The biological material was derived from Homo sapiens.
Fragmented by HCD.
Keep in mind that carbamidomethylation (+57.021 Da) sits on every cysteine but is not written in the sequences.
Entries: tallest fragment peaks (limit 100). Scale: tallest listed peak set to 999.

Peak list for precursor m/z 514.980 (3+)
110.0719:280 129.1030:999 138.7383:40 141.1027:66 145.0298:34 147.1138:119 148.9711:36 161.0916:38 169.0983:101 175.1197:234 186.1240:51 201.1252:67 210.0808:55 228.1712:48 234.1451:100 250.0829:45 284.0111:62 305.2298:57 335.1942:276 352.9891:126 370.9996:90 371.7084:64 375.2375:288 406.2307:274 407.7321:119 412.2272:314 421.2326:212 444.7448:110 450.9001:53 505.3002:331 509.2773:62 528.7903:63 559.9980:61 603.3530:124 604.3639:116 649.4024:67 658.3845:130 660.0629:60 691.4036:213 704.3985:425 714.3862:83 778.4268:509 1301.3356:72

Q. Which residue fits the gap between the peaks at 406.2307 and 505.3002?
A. That is a gap of 99.0695, so it matches valine (V) (residue mass 99.0684).

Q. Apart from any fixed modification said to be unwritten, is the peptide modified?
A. No, none.

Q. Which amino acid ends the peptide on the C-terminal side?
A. K, lysine.

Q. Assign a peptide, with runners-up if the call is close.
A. {"VKKPALQSSVVATSK": "firm"}

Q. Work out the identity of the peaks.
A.
* 129.1030 = y1-H2O
* 147.1138 = y1
* 228.1712 = b2
* 234.1451 = y2
* 335.1942 = y3
* 406.2307 = y4
* 444.7448 = y9-H2O²⁺
* 505.3002 = y5
* 604.3639 = y6
* 658.3845 = y13²⁺
* 691.4036 = y7
* 778.4268 = y8

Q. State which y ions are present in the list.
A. y1, y2, y3, y4, y5, y6, y7, y8 and y13.

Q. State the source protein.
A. Pinin (PNN, Q9H307), residues 107 to 121.

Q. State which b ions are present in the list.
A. b2.

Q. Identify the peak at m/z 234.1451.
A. The ion y2 accounts for m/z 234.1451: the last 2 residues (SK), charge 1+.